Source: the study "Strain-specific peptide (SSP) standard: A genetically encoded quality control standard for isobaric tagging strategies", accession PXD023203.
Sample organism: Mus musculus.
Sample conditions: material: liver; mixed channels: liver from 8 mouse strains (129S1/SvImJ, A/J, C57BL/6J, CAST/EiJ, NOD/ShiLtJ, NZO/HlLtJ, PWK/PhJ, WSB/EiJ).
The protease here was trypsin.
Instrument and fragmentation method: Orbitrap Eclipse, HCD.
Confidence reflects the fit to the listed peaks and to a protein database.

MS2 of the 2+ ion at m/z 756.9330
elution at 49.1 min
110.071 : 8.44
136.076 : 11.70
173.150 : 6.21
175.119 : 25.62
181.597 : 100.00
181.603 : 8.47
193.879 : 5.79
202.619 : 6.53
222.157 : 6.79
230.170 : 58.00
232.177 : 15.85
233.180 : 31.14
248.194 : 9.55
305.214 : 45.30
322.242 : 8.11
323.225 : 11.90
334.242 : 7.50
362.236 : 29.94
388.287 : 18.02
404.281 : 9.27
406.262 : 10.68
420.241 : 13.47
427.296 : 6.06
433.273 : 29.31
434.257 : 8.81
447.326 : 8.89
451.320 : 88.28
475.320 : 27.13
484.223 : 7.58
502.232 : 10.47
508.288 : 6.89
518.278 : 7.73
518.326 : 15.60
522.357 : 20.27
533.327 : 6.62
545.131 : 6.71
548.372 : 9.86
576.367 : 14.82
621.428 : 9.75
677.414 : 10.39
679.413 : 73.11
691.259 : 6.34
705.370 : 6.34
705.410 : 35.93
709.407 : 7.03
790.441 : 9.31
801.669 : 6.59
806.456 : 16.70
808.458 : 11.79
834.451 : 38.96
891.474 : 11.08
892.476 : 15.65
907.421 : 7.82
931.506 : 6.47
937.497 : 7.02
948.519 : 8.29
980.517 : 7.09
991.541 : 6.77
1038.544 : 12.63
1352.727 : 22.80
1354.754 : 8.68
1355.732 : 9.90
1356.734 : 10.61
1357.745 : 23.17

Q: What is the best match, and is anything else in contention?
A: [TMTpro]-GITEEPMK[TMTpro]
Certainty: 99%
Not ruled out: none

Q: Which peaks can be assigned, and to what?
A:
305.214  cleaved tag
334.242  a1
362.236  b1
447.326  a2
451.320  y1
475.320  b2
548.372  a3
576.367  b3
677.414  a4
679.413  y3
705.410  b4
790.441  y4-H2O
806.456  a5
808.458  y4
834.451  b5
931.506  b6
937.497  y5
1038.544  y6